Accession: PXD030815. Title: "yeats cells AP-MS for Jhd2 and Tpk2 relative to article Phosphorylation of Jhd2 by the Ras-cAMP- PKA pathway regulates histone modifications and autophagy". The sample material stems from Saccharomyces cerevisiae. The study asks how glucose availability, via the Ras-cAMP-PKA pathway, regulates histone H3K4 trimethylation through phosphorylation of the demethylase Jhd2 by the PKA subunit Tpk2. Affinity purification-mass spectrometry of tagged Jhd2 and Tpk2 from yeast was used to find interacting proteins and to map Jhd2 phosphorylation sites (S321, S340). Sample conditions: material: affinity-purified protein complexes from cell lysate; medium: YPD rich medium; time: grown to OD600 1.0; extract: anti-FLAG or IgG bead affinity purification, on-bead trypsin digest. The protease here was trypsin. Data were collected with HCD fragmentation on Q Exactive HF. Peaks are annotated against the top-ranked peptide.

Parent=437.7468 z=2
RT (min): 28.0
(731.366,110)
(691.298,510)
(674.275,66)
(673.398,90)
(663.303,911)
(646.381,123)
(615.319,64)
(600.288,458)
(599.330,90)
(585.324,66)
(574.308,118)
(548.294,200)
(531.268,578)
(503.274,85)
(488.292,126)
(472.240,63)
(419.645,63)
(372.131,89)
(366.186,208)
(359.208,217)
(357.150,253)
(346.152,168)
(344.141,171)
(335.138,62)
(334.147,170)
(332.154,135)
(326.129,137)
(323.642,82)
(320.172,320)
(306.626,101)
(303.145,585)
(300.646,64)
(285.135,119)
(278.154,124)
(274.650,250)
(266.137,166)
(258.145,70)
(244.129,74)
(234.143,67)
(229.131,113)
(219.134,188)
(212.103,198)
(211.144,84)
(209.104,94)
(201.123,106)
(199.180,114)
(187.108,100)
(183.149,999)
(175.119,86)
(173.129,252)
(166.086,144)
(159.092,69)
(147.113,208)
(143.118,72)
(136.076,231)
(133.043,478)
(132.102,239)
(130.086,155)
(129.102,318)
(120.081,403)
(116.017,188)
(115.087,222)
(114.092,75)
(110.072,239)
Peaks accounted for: [(320.17, "b6-NH3++"), (132.10, "y1"), (219.13, "y2"), (201.12, "y2-H2O"), (114.09, "y1-H2O"), (585.32, "b5"), (472.24, "b4")]
Proposed peptide: KLDDLASL
Reliability: low
Lower-ranked matches: LDDLASLK (very low)
Neutral mass: 873.479 Da